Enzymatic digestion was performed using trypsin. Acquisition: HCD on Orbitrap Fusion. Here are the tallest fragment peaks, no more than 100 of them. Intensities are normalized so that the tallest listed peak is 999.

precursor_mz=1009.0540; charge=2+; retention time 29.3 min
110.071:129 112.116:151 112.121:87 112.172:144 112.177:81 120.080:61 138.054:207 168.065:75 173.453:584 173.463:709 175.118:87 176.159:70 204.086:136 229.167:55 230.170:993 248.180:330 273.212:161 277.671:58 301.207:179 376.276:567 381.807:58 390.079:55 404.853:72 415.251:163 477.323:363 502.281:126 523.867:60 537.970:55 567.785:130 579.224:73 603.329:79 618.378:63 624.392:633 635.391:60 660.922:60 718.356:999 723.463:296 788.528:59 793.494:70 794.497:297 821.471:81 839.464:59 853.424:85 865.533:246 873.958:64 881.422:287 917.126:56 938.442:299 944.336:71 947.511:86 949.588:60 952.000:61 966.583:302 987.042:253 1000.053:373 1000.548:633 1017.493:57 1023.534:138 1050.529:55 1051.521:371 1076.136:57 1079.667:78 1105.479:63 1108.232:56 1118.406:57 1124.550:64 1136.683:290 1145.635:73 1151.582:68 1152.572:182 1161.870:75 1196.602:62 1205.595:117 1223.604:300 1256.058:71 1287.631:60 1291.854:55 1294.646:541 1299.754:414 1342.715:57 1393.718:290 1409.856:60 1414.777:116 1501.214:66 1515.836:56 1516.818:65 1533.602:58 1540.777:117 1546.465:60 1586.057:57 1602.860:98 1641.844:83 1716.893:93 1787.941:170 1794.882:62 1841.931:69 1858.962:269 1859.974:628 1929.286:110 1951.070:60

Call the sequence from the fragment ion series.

Since the precursor at m/z 1009.0540 has charge 2+, its neutral mass is 2016.093 Da.

For the y series, read from the C-terminus and start from water plus a proton (19.018):
y1 376.276: +357.258 = K(+229.16)
y2 477.323: +101.047 = T
y3 624.392: +147.069 = F
y4 723.463: +99.071 = V
y5 794.497: +71.034 = A
y6 865.533: +71.036 = A
y7 966.583: +101.050 = T
y8 1079.667: +113.084 = L/I
y9 1136.683: +57.016 = G
y10 1299.754: +163.071 = Y
y11 1414.777: +115.023 = D
y12 1515.836: +101.059 = T
y13 1602.860: +87.024 = S
y14 1716.893: +114.033 = N
Gap between the last y ion and the whole peptide (MH+): 300.21 = A with the terminal +229.16

b ions in order from the N-terminus, measured from a proton (1.007):
b1 301.207: +300.200 = A with the terminal +229.16
b2 415.251: +114.044 = N
b3 502.281: +87.030 = S
b4 603.329: +101.048 = T
b5 718.356: +115.027 = D
b6 881.422: +163.066 = Y
b7 938.442: +57.020 = G
b8 1051.521: +113.079 = L/I
b9 1152.572: +101.051 = T
b10 1223.604: +71.032 = A
b11 1294.646: +71.042 = A
b12 1393.718: +99.072 = V
b13 1540.777: +147.059 = F
b14 1641.844: +101.067 = T
Step from the final b ion to the whole peptide (MH+ - H2O): 357.25 = K(+229.16)

Peptide: (tmt)-ANSTDYGLTAAVFTK(tmt) | calculated mass: 2016.093 Da. The mass differences alone cannot distinguish L from I.

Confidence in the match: secure, 99%
Peak assignments: 120.080 imm. F; 230.170 whole tag; 273.212 a_1; 301.207 b_1; 376.276 y_1; 415.251 b_2; 477.323 y_2; 502.281 b_3; 603.329 b_4; 624.392 y_3; 718.356 b_5; 723.463 y_4; 794.497 y_5; 853.424 a_6; 865.533 y_6; 881.422 b_6; 938.442 b_7; 966.583 y_7; 1000.053 precursor-H2O(2+); 1000.548 precursor-NH3(2+); 1023.534 a_8; 1051.521 b_8; 1079.667 y_8; 1136.683 y_9; 1152.572 b_9; 1205.595 b_10-H2O; 1223.604 b_10; 1294.646 b_11; 1299.754 y_10; 1393.718 b_12; 1414.777 y_11; 1515.836 y_12; 1540.777 b_13; 1602.860 y_13; 1641.844 b_14; 1716.893 y_14